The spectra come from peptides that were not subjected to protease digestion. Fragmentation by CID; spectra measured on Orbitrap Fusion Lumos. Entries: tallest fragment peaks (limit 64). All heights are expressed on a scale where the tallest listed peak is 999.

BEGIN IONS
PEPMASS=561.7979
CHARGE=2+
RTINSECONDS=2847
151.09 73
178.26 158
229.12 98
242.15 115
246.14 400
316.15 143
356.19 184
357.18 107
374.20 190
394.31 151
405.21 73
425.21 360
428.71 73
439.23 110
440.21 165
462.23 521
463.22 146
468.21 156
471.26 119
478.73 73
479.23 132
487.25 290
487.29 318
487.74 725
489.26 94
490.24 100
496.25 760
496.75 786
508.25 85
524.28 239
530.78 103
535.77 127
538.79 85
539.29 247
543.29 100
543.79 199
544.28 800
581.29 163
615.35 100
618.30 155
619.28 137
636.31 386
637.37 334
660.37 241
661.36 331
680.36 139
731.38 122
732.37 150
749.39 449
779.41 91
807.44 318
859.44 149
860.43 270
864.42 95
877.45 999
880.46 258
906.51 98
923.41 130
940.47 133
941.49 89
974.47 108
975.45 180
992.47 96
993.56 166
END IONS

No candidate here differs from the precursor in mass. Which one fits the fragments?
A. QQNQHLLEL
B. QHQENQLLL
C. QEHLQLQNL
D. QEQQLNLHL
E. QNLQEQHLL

Answer: C
Matched b and y ions: 1 for A, 1 for B, 10 for C, 1 for D and 2 for E.

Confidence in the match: 0.99
Annotated peaks:
y2-NH3	229.12
LQ internal	242.15
y2	246.14
y3-H2O	356.19
y3-NH3	357.18
y3	374.20
b7++	439.23
b8-H2O++	487.25
y4	487.29
b8-NH3++	487.74
y8-NH3++	489.26
b4-H2O	490.24
b8++	496.25
b4	508.25
y5	615.35
b5-H2O	618.30
b5-NH3	619.28
b5	636.31
b6-H2O	731.38
b6-NH3	732.37
b6	749.39
b7-H2O	859.44
b7-NH3	860.43
b7	877.45
b8-NH3	974.47